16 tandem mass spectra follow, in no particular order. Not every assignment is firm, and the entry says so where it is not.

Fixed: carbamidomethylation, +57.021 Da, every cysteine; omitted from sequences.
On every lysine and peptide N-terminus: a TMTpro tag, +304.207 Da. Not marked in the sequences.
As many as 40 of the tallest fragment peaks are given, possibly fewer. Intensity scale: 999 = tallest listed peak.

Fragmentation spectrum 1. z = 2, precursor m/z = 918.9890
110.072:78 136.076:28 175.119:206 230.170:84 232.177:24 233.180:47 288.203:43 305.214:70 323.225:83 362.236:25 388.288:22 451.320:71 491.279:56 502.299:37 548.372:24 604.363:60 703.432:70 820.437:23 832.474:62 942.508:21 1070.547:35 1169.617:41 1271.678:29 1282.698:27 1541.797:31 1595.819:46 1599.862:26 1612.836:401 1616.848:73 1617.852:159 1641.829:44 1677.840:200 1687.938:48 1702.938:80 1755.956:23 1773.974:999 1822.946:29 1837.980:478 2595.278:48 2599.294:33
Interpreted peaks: 175.119 (y1 +R); 502.299 (y4 +IVD); 362.236 (b1 +G); 491.279 (b2 +E); 604.363 (b3 +L); 703.432 (b4 +V); 832.474 (b5 +E); 1070.547 (y9-CH4SO); 1169.617 (y10-CH4SO); 1282.698 (y11-CH4SO); 1271.678 (b9-CH4SO); 305.214 (intact tag)
Putative peptide: GELVEM[Oxidation]NLEIVDR, probability 0.90
Modified residues: oxidation on M6; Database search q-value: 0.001; From protein: Ribosome quality control complex subunit NEMF (NEMF, A0A9F2KWQ3); Residues whose order the peaks leave open: M6-E9, I10-D12

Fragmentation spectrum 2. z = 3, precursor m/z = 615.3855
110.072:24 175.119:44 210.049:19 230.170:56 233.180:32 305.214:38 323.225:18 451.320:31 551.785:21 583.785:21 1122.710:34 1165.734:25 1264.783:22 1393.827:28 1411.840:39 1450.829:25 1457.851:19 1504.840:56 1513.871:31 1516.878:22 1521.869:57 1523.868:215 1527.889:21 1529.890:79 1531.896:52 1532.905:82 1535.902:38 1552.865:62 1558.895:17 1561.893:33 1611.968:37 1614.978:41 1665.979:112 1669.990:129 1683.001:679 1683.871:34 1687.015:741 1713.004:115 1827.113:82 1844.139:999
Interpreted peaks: 451.320 (y1 +K); 1393.827 (b6); 1844.139 (precursor); 305.214 (intact tag)
Putative peptide: KLEEERK, probability 0.60

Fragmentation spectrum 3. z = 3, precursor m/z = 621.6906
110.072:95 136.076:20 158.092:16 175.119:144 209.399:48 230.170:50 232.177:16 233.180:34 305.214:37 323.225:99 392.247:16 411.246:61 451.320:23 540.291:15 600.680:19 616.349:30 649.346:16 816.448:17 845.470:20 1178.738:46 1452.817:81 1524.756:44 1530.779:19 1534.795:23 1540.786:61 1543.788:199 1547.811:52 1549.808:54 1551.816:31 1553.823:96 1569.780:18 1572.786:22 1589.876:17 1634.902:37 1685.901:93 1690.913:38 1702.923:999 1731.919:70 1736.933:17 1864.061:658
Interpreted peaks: 175.119 (y1 +R); 411.246 (y3 +HV); 540.291 (y4 +E); 392.247 (b1 +S); 649.346 (b3 +QE); 1452.817 (b7); 1589.876 (b8 +H); 158.092 (y1-NH3); 110.072 (Imm-H); 305.214 (intact tag)
Putative peptide: SQEEKLEHVR, probability 0.90
Modified residues: only the fixed ones; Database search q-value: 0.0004; From protein: RING-type E3 ubiquitin transferase (TRIM55, A0A9F5MRV1); Residues whose order the peaks leave open: Q2-E3, E4-L6

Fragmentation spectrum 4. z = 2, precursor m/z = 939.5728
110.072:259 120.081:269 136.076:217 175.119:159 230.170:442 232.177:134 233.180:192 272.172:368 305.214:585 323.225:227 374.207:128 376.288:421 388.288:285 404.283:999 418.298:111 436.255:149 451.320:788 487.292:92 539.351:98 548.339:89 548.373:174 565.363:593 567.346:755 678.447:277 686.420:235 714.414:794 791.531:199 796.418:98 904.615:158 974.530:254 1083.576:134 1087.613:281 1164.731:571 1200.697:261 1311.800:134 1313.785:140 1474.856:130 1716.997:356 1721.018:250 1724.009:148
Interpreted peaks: 451.320 (y1 +K); 565.363 (y2 +N); 678.447 (y3 +I); 791.531 (y4 +L); 904.615 (y5 +L); 1164.731 (y7 +PY); 1311.800 (y8 +F); 1474.856 (y9 +Y); 404.283 (b1 +V); 567.346 (b2 +Y); 714.414 (b3 +F); 974.530 (b5 +PY); 1087.613 (b6 +L); 1200.697 (b7 +L); 1313.785 (b8 +I); 548.339 (y2-NH3); 376.288 (a1); 539.351 (a2); 686.420 (a3); 374.207 (int(PYL)); 487.292 (int(PYLL)); 120.081 (Imm-F); 136.076 (Imm-Y); 305.214 (intact tag)
Putative peptide: VYFPYLLINK, probability 0.99
Modified residues: only the fixed ones; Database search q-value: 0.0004; From protein: DNA polymerase (POLD1, A0A9F5IA84); Residues whose order the peaks leave open: P4-Y5

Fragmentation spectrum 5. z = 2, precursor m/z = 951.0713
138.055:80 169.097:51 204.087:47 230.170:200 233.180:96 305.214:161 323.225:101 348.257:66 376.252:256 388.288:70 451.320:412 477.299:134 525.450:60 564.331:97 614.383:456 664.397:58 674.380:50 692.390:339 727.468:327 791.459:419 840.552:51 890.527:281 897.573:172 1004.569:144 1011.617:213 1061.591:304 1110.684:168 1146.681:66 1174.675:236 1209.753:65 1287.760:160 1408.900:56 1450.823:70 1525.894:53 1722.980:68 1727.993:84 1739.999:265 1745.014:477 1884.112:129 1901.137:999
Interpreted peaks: 451.320 (y1 +K); 614.383 (y2 +Y); 727.468 (y3 +I); 840.552 (y4 +I); 897.573 (y5 +G); 1011.617 (y6 +N); 1110.684 (y7 +V); 1209.753 (y8 +V); 1525.894 (y11 +TSQ); 376.252 (b1 +A); 477.299 (b2 +T); 564.331 (b3 +S); 692.390 (b4 +Q); 791.459 (b5 +V); 890.527 (b6 +V); 1004.569 (b7 +N); 1061.591 (b8 +G); 1174.675 (b9 +I); 1287.760 (b10 +I); 1450.823 (b11 +Y); 674.380 (b4-H2O); 348.257 (a1); 664.397 (a4); 1146.681 (a9); 1901.137 (precursor); 305.214 (intact tag)
Putative peptide: ATSQVVNGIIYK, probability 0.99
Modified residues: only the fixed ones; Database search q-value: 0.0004; From protein: Kininogen-1-like (LOC112542810, A0A9F5IVD5); Residues whose order the peaks leave open: none

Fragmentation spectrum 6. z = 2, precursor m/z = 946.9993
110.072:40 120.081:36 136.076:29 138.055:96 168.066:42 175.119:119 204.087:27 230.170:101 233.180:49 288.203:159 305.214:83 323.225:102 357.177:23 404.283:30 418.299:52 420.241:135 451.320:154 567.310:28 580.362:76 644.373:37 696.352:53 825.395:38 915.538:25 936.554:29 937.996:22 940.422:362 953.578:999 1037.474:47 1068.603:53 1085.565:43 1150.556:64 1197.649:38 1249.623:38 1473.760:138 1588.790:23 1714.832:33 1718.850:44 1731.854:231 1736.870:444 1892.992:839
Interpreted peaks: 175.119 (y1 +R); 288.203 (y2 +I); 644.373 (y5 +LNE); 953.578 (y8 +PLV); 1068.603 (y9 +D); 1197.649 (y10 +E); 1473.760 (y12 +FE); 420.241 (b1 +D); 567.310 (b2 +F); 696.352 (b3 +E); 825.395 (b4 +E); 940.422 (b5 +D); 1037.474 (b6 +P); 1150.556 (b7 +L); 1249.623 (b8 +V); 936.554 (y8-NH3); 937.996 (precursor-H2O++); 1892.992 (precursor); 357.177 (int(LNE)); 120.081 (Imm-F); 305.214 (intact tag)
Putative peptide: DFEEDPLVLNEIR, probability 0.99
Modified residues: only the fixed ones; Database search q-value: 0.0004; From protein: 17S U2 SnRNP complex component HTATSF1 (HTATSF1, A0A9F2KW90); Residues whose order the peaks leave open: L9-E11

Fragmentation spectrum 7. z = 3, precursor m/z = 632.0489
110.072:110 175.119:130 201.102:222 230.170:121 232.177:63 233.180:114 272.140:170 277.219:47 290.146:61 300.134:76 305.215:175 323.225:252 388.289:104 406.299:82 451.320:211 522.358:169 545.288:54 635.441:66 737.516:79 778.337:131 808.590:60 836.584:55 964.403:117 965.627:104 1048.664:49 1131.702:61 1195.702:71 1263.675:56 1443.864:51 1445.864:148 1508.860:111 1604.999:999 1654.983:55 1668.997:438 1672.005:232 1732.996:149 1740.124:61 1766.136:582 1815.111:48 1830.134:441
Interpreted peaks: 451.320 (y1 +K); 522.358 (y2 +A); 635.441 (y3 +I); 737.516 (b1 +K); 836.584 (b2 +V); 965.627 (b3 +E); 1048.664 (b4-CH4SO); 1195.702 (b5-CH4SO); 808.590 (a2); 305.215 (intact tag)
Putative peptide: KVEM[Oxidation]M[Oxidation]IAK, probability 0.90
Modified residues: oxidation on M4 and oxidation on M5; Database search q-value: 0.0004; From protein: Aspartate aminotransferase (GOT1, A0A9F2N4W2); Residues whose order the peaks leave open: none

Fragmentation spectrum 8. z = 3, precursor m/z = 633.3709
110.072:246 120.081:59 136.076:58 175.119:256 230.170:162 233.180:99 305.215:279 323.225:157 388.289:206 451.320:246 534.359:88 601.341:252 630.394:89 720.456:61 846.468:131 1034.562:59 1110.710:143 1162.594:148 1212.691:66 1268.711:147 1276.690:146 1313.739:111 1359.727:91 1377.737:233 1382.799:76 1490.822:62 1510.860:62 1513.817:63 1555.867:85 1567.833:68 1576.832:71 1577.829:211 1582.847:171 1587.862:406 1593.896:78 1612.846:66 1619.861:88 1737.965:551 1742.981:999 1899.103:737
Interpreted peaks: 175.119 (y1 +R); 630.394 (y5); 846.468 (y7 +SE); 1268.711 (b5); 1593.896 (b8-NH3); 305.215 (intact tag)
Putative peptide: KWESELQTLR, probability 0.90
Modified residues: only the fixed ones; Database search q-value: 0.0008; From protein: Homer protein homolog 2 (HOMER2, A0A9F5J372); Residues whose order the peaks leave open: K1-E3, S4-E5, L6-L9

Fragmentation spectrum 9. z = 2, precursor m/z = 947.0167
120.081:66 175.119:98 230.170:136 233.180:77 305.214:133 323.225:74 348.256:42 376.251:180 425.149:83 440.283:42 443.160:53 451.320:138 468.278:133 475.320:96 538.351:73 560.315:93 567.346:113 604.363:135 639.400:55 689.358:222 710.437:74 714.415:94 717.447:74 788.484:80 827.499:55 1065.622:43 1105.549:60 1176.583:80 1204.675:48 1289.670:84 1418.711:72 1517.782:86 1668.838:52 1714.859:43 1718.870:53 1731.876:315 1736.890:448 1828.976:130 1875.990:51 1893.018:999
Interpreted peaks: 175.119 (y1 +R); 560.315 (y5); 689.358 (y6 +E); 1105.549 (y10); 1176.583 (y11 +A); 1289.670 (y12 +L); 1418.711 (y13 +E); 1517.782 (y14 +V); 376.251 (b1 +A); 475.320 (b2 +V); 604.363 (b3 +E); 717.447 (b4 +L); 788.484 (b5 +A); 1204.675 (b9); 348.256 (a1); 1893.018 (precursor); 305.214 (intact tag)
Putative peptide: AVELATSLDESLANR, probability 0.99
Modified residues: only the fixed ones; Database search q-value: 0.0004; From protein: N-alpha-acetyltransferase 15, NatA auxiliary subunit (NAA15, A0A9F2QY55); Residues whose order the peaks leave open: T6-D9, S11-N14

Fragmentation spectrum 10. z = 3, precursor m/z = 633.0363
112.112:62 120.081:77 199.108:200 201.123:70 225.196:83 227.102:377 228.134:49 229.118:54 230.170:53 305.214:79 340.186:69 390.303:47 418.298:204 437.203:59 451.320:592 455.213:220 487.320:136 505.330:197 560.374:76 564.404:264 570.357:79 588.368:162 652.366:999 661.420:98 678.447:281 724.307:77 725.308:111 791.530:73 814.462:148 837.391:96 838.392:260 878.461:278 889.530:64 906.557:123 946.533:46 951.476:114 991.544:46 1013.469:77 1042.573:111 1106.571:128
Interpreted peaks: 451.320 (y1 +K); 564.404 (y2 +L); 678.447 (y3 +N); 791.530 (y4 +L); 906.557 (y5 +D); 418.298 (b1 +I); 505.330 (b2 +S); 652.366 (b3 +M[Oxidation]); 878.461 (b5 +PE); 991.544 (b6 +I); 1106.571 (b7 +D); 661.420 (y3-NH3); 889.530 (y5-NH3); 487.320 (b2-H2O); 588.368 (b3-CH4SO); 814.462 (b5-CH4SO); 1042.573 (b7-CH4SO); 390.303 (a1); 199.108 (int(PE-CO)); 201.123 (int(ID-CO)); 227.102 (int(PE)); 228.134 (int(LN)); 229.118 (int(ID)); 340.186 (int(PEI)); 455.213 (int(PEID)); 305.214 (intact tag)
Putative peptide: ISM[Oxidation]PEIDLNLK, probability 0.99
Modified residues: oxidation on M3; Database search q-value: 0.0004; From protein: LOW QUALITY PROTEIN: neuroblast differentiation-associated protein AHNAK-like (LOC103063636, A0A9F5N5L0); Residues whose order the peaks leave open: P4-E5

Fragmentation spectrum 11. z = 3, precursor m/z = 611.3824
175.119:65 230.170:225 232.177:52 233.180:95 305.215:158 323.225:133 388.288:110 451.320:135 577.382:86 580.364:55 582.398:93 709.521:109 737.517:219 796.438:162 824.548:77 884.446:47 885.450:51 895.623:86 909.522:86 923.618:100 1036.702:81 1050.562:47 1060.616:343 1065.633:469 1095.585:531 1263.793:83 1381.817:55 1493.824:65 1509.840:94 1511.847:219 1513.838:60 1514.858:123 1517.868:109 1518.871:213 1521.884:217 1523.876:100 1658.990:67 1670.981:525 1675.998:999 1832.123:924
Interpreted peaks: 451.320 (y1 +K); 580.364 (y2 +E); 796.438 (y4 +SE); 909.522 (y5 +L); 737.517 (b1 +K); 824.548 (b2 +S); 923.618 (b3 +V); 1036.702 (b4 +L); 1381.817 (b7 +SEE); 709.521 (a1); 895.623 (a3); 1832.123 (precursor); 305.215 (intact tag)
Putative peptide: KSVLSEEK, probability 0.99
Modified residues: only the fixed ones; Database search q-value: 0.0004; From protein: Myomesin-1-like (LOC103061972, A0A9F2QWU4); Residues whose order the peaks leave open: S5-E6

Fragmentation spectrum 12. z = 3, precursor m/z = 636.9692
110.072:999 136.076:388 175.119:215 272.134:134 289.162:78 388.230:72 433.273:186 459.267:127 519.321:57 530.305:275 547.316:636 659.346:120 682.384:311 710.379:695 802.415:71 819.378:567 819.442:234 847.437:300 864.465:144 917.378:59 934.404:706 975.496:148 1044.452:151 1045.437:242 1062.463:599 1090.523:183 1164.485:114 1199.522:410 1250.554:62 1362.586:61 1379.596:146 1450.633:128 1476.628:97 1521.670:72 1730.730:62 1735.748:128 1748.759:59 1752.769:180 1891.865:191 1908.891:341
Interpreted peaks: 175.119 (y1 +R); 289.162 (y2 +N); 388.230 (y3 +V); 459.267 (y4 +A); 530.305 (y5 +A); 659.346 (y6 +E); 819.378 (y7 +C); 934.404 (y8 +D); 1062.463 (y9 +Q); 1199.522 (y10 +H); 1362.586 (y11 +Y); 1476.628 (y12 +N); 433.273 (b1 +Q); 547.316 (b2 +N); 710.379 (b3 +Y); 847.437 (b4 +H); 975.496 (b5 +Q); 1090.523 (b6 +D); 1250.554 (b7 +C); 1379.596 (b8 +E); 1450.633 (b9 +A); 1521.670 (b10 +A); 272.134 (y2-NH3); 917.378 (y8-NH3); 1044.452 (y9-H2O); 1045.437 (y9-NH3); 519.321 (a2); 682.384 (a3); 819.442 (a4); 1908.891 (precursor); 110.072 (Imm-H); 136.076 (Imm-Y)
Putative peptide: QNYHQDCEAAVNR, probability 0.99
Modified residues: only the fixed ones; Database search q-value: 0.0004; From protein: Ferritin (FTH1, A0A9F2Q423); Residues whose order the peaks leave open: none

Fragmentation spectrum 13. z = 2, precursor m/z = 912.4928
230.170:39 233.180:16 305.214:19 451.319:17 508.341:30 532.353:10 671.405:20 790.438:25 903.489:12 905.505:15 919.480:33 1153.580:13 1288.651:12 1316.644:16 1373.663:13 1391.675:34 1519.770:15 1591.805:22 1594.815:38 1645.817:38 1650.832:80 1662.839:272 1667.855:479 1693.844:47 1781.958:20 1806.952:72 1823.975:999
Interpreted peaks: 451.319 (y1 +K); 508.341 (y2 +G); 671.405 (y3 +Y); 905.505 (y5 +AY); 532.353 (b2 +AR); 790.438 (b4 +EE); 919.480 (b5 +E); 1153.580 (b7 +AY); 1316.644 (b8 +Y); 1373.663 (b9 +G); 1288.651 (a8); 903.489 (precursor-H2O++); 1823.975 (precursor); 305.214 (intact tag)
Putative peptide: AREEEAYYGK, probability 0.90
Modified residues: only the fixed ones; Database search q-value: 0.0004; From protein: Choline transporter-like protein (SLC44A2, A0A9F2QXX5); Residues whose order the peaks leave open: A1-R2, A6-Y7

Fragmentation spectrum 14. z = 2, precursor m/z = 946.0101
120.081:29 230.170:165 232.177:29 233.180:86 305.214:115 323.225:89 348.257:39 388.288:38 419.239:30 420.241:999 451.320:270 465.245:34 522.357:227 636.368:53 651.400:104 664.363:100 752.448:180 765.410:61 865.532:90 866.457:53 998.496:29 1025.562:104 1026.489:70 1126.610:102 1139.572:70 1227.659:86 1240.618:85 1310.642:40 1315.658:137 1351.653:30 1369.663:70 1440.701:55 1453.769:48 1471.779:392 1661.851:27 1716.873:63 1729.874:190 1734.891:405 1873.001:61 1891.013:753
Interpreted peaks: 451.320 (y1 +K); 522.357 (y2 +A); 651.400 (y3 +E); 752.448 (y4 +T); 865.532 (y5 +L); 1025.562 (y6 +C); 1126.610 (y7 +T); 1227.659 (y8 +T); 1471.779 (y10 +PF); 420.241 (b1 +D); 664.363 (b3 +PF); 765.410 (b4 +T); 866.457 (b5 +T); 1026.489 (b6 +C); 1139.572 (b7 +L); 1240.618 (b8 +T); 1369.663 (b9 +E); 1440.701 (b10 +A); 1453.769 (y10-H2O); 1351.653 (b9-H2O); 636.368 (a3); 998.496 (a6); 1891.013 (precursor); 120.081 (Imm-F); 305.214 (intact tag)
Putative peptide: DPFTTCLTEAK, probability 0.99
Modified residues: only the fixed ones; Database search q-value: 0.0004; From protein: Alpha-sarcoglycan isoform X1 (SGCA, A0A9F2NVR6); Residues whose order the peaks leave open: P2-F3

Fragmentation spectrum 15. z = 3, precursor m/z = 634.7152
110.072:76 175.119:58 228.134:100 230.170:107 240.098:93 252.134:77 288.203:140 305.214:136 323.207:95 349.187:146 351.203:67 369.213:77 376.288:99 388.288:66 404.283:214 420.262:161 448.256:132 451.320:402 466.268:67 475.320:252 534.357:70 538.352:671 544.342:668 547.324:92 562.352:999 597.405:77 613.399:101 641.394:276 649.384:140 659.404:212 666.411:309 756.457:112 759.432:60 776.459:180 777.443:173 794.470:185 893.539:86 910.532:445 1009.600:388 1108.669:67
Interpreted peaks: 451.320 (y1 +K); 538.352 (y2 +S); 666.411 (y3 +Q); 794.470 (y4 +Q); 893.539 (y5 +V); 404.283 (b1 +V); 475.320 (b2 +A); 562.352 (b3 +S); 659.404 (b4 +P); 756.457 (b5 +P); 910.532 (b7 +PG); 1009.600 (b8 +V); 1108.669 (b9 +V); 649.384 (y3-NH3); 776.459 (y4-H2O); 777.443 (y4-NH3); 544.342 (b3-H2O); 641.394 (b4-H2O); 376.288 (a1); 534.357 (a3); 228.134 (int(VQ)); 252.134 (int(PPG)); 349.187 (int(PPPG)); 351.203 (int(PPGV)); 448.256 (int(PPPGV)); 547.324 (int(PPPGVV)); 305.214 (intact tag)
Putative peptide: VASPPPGVVQQSK, probability 0.99
Modified residues: only the fixed ones; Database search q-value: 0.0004; From protein: Tensin-1 isoform X1 (TNS1, A0A9F5IFA6); Residues whose order the peaks leave open: P6-G7

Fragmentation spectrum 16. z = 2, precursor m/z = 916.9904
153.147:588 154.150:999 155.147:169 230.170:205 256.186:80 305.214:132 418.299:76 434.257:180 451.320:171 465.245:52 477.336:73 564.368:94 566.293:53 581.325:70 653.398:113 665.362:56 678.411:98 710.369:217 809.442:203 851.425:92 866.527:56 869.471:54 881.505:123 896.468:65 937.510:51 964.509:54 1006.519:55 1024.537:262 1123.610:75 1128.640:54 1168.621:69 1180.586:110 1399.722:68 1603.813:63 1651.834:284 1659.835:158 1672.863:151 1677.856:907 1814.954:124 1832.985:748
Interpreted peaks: 451.320 (y1 +K); 653.398 (y3 +AM); 869.471 (y5 +TD); 1168.621 (y8 +GEI); 465.245 (b1 +C); 566.293 (b2 +T); 665.362 (b3 +V); 851.425 (b5 +GE); 964.509 (b6 +I); 1180.586 (b8 +TD); 1832.985 (precursor); 305.214 (intact tag)
Putative peptide: CTVGEITDAMK, probability 0.90
Modified residues: only the fixed ones; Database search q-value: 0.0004; From protein: Methylmalonyl-CoA mutase, mitochondrial (MUT, A0A9F2R2I6); Residues whose order the peaks leave open: G4-E5, T7-D8, A9-M10

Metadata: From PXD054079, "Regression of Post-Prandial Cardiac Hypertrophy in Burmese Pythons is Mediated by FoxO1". Source organism: Python bivittatus. Proteolytic enzyme: trypsin. The mass spectrometer was Q Exactive HF-X. The peak lists were processed by MaxQuant, which moves fragments of known charge to their 1+ m/z.